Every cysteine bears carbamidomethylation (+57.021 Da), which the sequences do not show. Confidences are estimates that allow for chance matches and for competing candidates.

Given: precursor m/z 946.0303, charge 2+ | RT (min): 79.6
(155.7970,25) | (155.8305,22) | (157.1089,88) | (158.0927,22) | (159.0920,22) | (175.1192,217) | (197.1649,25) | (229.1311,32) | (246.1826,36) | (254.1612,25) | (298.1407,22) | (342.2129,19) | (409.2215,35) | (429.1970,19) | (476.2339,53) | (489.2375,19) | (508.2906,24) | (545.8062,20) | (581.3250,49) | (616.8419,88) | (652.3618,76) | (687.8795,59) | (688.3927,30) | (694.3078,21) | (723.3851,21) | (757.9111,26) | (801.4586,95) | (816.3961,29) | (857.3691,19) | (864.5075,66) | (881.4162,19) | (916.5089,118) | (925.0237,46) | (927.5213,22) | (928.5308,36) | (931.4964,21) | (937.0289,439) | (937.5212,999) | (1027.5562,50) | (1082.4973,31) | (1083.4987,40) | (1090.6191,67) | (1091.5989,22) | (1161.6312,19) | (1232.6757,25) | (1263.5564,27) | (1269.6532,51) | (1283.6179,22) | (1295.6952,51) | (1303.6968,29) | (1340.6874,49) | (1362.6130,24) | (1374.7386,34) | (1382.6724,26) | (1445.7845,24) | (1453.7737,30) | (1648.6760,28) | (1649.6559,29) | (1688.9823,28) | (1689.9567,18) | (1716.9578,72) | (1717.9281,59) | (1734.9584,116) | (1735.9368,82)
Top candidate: RPALLAGGGAPEAAAAASLAR [0.99]
Mods: none
Calculated monoisotopic mass: 1890.0435 Da
Error: +1.3 ppm
Explained intensity: 74%
Source protein: T-complex protein 1 subunit delta (692795, Q2F6C4)
Location: 414-434
Taxon: Bombyx mori
Precursor neutral mass: 1890.046 Da
Assigned peaks:
937.52,precursor-17^2
937.03,precursor-18^2
175.12,y1
1734.96,y20
801.46,y9
616.84,b14^2
157.11,y1-18
652.36,b15^2
1716.96,b20
1090.62,b12
864.51,b10
1717.93,y20-17
687.88,b16^2
1269.65,y15
1027.56,y11
581.33,b13^2
1340.69,y16
1374.74,b16
229.13,y2-17
1453.77,y17
1303.70,b15
757.91,b18-18^2
254.16,b2
1232.68,b14
1445.78,b17
158.09,y1-17
298.14,internal APE
723.39,b17^2
545.81,b12^2
342.21,y3-17
1161.63,b13

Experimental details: The biological material was derived from Bombyx mori. The sample: material: whole animal; time: egg, freshly laid (white); stage: egg. Proteolytic enzyme: trypsin. For these measurements the instrument was Orbitrap Exploris 480 and fragmentation was done by HCD.